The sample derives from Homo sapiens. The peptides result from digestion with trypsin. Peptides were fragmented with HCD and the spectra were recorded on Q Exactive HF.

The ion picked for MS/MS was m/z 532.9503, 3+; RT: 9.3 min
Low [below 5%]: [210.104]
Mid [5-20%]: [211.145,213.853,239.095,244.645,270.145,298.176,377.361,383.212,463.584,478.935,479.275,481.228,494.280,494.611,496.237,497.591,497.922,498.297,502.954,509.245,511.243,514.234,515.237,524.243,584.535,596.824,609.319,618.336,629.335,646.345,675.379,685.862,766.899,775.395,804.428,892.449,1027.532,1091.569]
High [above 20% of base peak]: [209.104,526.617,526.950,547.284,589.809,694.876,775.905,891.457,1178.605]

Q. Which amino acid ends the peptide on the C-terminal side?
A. Arginine (R).

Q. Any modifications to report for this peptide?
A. Yes, lactylation on K6.

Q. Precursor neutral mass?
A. 1595.829 Da, where the mass equals 3 times (m/z − 1.00728).

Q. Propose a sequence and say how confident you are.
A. AHPISK[Lactyl]SEKPSTSR, probability 0.90

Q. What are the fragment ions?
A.
209.104,b2
694.876,y12 2+
526.950,parent-H2O 3+
547.284,y5
589.809,y10 2+
1178.605,y10
891.457,y8
675.379,y6
211.145,PI internal
646.345,y11 2+
1091.569,y9
298.176,PIS internal
463.584,y12 3+
804.428,y7
609.319,b11-NH3 2+
685.862,y12-H2O 2+
498.297,PISK[Lactyl] internal